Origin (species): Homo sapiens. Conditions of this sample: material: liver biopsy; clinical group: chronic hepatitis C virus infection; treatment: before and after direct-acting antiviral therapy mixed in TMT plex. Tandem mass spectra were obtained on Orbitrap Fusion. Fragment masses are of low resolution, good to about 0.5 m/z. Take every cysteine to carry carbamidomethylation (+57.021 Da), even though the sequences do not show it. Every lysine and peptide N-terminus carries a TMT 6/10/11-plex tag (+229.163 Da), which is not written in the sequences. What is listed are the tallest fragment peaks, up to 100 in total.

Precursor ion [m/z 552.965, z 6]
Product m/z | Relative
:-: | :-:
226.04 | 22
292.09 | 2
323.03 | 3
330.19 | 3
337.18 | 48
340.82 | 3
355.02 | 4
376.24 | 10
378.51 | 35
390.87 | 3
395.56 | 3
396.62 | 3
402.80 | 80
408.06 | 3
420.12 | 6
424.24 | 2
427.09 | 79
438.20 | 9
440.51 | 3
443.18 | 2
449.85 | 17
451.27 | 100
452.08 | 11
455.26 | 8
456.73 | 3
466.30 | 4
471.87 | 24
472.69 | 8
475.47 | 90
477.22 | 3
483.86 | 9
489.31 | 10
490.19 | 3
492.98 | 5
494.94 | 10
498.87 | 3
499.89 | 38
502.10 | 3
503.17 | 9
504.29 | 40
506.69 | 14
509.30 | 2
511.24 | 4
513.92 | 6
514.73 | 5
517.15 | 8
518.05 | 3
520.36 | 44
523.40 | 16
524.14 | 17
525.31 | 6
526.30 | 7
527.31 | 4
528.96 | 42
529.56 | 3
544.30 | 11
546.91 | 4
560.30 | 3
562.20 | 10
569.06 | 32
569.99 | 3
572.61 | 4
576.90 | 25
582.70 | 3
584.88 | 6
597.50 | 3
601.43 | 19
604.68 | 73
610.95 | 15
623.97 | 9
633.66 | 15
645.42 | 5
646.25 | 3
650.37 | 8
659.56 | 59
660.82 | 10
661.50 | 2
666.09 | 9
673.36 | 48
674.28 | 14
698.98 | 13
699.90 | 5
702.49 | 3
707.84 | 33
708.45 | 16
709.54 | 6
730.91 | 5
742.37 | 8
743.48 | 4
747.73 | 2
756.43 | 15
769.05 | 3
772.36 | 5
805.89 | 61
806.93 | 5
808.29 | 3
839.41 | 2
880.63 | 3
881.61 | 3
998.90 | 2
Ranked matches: no confident match
Observed mass: 3311.746 Da